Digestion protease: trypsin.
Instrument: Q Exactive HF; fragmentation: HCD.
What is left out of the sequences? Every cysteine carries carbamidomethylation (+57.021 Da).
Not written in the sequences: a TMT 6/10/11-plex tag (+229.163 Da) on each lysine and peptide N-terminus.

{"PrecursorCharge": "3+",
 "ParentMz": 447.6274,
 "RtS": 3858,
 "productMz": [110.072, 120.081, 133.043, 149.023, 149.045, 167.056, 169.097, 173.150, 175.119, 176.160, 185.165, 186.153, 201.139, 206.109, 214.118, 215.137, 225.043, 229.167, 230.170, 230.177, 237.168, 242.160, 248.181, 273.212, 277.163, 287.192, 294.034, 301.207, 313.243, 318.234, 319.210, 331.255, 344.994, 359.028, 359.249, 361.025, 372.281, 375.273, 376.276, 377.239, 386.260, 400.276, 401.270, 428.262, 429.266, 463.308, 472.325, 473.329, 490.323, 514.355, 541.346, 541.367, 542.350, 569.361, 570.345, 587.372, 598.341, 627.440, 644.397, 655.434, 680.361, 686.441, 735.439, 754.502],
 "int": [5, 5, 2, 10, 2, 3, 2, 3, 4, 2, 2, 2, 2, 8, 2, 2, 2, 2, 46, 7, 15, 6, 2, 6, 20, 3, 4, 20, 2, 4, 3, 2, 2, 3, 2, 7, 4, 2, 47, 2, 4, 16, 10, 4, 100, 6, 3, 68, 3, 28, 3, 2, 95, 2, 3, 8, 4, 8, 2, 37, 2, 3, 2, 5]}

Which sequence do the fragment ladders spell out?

Precursor m/z 447.6274, charge 3+, neutral mass 1339.860 Da.

y ions in order from the C-terminus, measured from water plus a proton (19.018):
y1 376.276: +357.258 = K(+229.16)
y2 473.329: +97.053 = P
y3 587.372: +114.043 = N
y4 686.441: +99.069 = V
Delta (MH+ - last y): 654.43 = a gap, left open

b ladder, read from the N-terminal end, beginning with a proton (1.007):
b1 301.207: +300.200 = A with the terminal +229.16
b2 429.266: +128.059 = Q
b3 542.350: +113.084 = L/I
b4 655.434: +113.084 = L/I
b5 754.502: +99.068 = V
What is left from the last b ion to MH+ less water: 568.36 = a gap, left open

AQLLVNPK, calculated mass 1339.859 Da, is the peptide that was matched. The steps do not tell L from I, so the letters chosen there are not shown by the ladders.

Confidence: almost certain, 99%
Peak assignments:
- 214.118: int. VN
- 230.170: cleaved tag
- 237.168: y2(2+)
- 273.212: a1
- 301.207: b1
- 359.249: y1-NH3
- 376.276: y1
- 401.270: a2
- 429.266: b2
- 473.329: y2
- 514.355: a3
- 542.350: b3
- 569.361: y3-H2O
- 570.345: y3-NH3
- 587.372: y3
- 627.440: a4
- 655.434: b4
- 686.441: y4
- 754.502: b5